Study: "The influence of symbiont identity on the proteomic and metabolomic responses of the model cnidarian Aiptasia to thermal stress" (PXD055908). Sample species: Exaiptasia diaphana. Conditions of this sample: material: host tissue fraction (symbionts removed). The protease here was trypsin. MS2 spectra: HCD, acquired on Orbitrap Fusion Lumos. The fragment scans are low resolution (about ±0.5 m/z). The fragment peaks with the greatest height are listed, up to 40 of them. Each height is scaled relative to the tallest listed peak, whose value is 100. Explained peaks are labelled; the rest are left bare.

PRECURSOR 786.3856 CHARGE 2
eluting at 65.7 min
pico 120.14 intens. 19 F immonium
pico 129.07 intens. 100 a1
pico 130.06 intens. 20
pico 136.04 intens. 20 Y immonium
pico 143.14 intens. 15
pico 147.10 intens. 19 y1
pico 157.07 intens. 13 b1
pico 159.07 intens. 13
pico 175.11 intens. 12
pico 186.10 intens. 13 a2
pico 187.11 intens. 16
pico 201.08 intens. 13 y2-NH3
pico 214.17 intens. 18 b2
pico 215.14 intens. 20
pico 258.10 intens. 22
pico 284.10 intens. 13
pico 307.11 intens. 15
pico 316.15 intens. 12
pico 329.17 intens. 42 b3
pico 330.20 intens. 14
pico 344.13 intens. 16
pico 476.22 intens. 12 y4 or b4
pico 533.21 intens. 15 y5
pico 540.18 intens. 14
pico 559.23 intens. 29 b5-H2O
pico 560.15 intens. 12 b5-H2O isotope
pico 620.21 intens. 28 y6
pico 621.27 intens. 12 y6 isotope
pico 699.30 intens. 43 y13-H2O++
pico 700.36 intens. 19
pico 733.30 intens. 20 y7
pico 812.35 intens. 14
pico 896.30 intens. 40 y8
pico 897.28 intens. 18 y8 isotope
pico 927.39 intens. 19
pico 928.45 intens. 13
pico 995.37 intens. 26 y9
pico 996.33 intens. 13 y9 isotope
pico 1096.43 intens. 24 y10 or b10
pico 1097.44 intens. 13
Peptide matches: {"(cam)-VGDFTVYISGEEAK": 0.75, "VGD(cam)FTVYISGEEAK": 0.10, "another sequence or form": 0.15}
Positional isomers that this scan does not fully resolve.
Source protein: N-myc downstream regulated (A0A913X1D2) | Location: 14-27 | Neutral mass: 1570.757 Da